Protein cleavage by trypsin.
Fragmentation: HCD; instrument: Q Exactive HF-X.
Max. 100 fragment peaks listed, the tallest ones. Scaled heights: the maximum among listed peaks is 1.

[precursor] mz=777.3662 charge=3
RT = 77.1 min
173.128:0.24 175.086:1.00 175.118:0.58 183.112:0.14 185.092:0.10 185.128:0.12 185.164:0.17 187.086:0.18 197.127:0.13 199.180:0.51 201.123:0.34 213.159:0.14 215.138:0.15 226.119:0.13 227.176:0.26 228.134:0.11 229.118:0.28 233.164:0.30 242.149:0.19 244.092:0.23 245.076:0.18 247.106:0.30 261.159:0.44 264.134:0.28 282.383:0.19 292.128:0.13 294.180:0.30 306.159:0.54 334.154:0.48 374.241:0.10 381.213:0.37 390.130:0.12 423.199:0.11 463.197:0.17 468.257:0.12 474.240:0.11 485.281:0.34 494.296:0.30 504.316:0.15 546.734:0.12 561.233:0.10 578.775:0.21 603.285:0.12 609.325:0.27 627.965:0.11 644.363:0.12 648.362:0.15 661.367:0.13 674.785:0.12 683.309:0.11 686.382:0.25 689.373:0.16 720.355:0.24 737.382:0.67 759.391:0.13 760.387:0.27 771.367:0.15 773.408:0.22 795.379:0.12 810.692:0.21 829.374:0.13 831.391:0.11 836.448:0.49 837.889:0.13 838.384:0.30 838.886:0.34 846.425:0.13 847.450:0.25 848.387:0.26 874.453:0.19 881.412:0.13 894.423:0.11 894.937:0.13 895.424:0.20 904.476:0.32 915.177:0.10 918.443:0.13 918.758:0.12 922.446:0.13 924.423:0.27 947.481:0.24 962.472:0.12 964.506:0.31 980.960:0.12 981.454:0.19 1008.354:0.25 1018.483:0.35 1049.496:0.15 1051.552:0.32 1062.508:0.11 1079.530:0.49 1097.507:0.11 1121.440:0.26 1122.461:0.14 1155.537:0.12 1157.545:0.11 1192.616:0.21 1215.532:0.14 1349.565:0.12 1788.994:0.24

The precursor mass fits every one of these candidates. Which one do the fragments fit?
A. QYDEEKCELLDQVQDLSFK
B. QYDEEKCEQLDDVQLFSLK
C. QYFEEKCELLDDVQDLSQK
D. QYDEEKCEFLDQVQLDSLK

Option A.

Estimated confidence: 99%
Annotation: y6 737.38; y7 836.45; y9 1079.53; y3 381.21; y8 964.51; y4 494.30; y2 294.18; a2 264.13; y5 609.33; b9-NH3 1121.44; b8-NH3 1008.35; y8-NH3 947.48; y6-NH3 720.36; y10 1192.62; precursor-H2O+++ 771.37; b2 292.13; y16++ 962.47; b3-NH3 390.13; b11-H2O++ 674.79; b11-NH3 1349.57; y9-NH3 1062.51; y8-NH3++ 474.24
Likely interfering peptide: FWEVISDEHGIDPTGTYHGDSDLQLDR [z=4] - y1 175.12; b2 334.15; b3 463.20; y7 846.43; y9 1018.48; y10 1155.54